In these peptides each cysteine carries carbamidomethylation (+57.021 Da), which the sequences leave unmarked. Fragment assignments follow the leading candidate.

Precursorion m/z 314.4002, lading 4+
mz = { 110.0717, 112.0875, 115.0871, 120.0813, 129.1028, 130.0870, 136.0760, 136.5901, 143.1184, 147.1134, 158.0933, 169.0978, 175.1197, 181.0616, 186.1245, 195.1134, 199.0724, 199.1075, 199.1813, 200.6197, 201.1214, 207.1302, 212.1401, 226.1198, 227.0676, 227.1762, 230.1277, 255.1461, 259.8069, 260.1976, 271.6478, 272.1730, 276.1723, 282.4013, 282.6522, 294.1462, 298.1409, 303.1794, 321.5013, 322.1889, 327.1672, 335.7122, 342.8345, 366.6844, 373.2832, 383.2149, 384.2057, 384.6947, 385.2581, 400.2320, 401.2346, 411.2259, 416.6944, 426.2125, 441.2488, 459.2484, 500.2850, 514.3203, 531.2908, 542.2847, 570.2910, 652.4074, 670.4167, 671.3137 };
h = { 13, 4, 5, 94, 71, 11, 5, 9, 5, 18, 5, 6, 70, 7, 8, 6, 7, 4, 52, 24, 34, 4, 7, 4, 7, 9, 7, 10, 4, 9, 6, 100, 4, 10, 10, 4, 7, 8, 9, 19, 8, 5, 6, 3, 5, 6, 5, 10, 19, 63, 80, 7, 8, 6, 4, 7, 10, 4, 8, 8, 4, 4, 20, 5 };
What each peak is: 175.1197 (y1) | 322.1889 (y2) | 459.2484 (y3) | 230.1277 (y3^2) | 416.6944 (y6^2) | 276.1723 (b2) | 158.0933 (y1-17) | 542.2847 (y4-64) | 384.6947 (y6-64^2) | 110.0717 (Imm-H) | 112.0875 (Imm-R-17) | 120.0813 (Imm-F)
Peptide: FKM[Oxidation]PEM[Oxidation]HFR (confidence 99%)
Modifications: oxidation on M3 and oxidation on M6; Theoretical neutral mass: 1253.5685 Da; Precursor mass error: +2.5 ppm; Matched intensity: 25%; Bond coverage: 5 of 8; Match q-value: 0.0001; Organism: Homo sapiens; Observed mass: 1253.572 Da

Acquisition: This sample is of Homo sapiens origin. Proteolysis: trypsin. Measured on Q Exactive HF.